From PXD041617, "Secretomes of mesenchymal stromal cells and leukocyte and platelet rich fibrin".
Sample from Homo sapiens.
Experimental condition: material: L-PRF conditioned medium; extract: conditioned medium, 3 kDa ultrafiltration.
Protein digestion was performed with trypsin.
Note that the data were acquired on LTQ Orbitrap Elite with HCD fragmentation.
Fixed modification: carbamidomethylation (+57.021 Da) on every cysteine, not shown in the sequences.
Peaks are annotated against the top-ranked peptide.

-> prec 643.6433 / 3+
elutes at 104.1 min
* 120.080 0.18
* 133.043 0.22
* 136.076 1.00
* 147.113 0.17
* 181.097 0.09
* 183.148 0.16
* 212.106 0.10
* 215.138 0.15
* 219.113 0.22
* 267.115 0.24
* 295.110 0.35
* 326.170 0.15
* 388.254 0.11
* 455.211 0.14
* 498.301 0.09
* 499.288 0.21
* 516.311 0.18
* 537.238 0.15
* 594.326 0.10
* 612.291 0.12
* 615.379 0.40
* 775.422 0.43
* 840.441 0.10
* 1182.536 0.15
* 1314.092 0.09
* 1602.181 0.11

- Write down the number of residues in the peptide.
  It has 15 residues.

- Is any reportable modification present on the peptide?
  No reportable modification.

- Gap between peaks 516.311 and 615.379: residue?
  Taking the difference yields 99.068, in agreement with valine (V), residue mass 99.068.

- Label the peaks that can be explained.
  147.113 = y1, 388.254 = y3, 516.311 = y4, 615.379 = y5, 1182.536 = y9, 295.110 = b2, 537.238 = b4, 498.301 = y4-H2O, 499.288 = y4-NH3, 267.115 = a2, 326.170 = PID internal, 455.211 = EPID internal, 133.043 = imm C(cam), 136.076 = imm Y

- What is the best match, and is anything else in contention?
  YMIEPIDEYCVQQLK (0.99)

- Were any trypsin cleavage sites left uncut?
  There are none.

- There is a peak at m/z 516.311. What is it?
  m/z 516.311 is y4: the last 4 residues (QQLK), charge 1+.

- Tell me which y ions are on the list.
  y1, y3, y4, y5 and y9.